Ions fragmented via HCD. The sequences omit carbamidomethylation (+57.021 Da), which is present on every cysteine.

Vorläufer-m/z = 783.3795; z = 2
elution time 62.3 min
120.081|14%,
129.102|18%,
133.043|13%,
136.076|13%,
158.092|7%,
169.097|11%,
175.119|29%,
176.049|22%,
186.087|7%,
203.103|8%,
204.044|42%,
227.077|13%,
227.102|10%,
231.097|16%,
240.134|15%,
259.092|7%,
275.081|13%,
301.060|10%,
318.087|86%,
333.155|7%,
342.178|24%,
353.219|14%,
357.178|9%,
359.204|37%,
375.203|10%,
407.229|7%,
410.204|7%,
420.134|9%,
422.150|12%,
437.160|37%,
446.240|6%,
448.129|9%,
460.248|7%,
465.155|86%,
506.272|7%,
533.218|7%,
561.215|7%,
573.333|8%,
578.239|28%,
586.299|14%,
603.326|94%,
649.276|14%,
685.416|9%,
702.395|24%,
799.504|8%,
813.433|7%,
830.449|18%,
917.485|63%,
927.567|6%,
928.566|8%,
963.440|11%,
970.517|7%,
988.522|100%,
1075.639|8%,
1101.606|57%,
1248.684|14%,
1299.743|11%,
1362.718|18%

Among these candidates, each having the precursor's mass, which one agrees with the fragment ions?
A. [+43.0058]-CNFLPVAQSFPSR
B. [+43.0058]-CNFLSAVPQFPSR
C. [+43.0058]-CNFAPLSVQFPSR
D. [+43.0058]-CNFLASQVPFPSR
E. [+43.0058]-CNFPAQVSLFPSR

[+43.0058]-CNFLASQVPFPSR (D).

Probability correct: 99%
What each peak is:
175.119,y1
359.204,y3
506.272,y4
603.326,y5
702.395,y6
830.449,y7
917.485,y8
988.522,y9
1101.606,y10
1248.684,y11
1362.718,y12
204.044,b1
318.087,b2
465.155,b3
578.239,b4
649.276,b5
963.440,b8
158.092,y1-NH3
342.178,y3-NH3
586.299,y5-NH3
813.433,y7-NH3
970.517,y9-H2O
301.060,b2-NH3
448.129,b3-NH3
561.215,b4-NH3
176.049,a1
437.160,a3
375.203,internal-NFL
446.240,internal-NFLA
120.081,immonium F
133.043,immonium C(cam)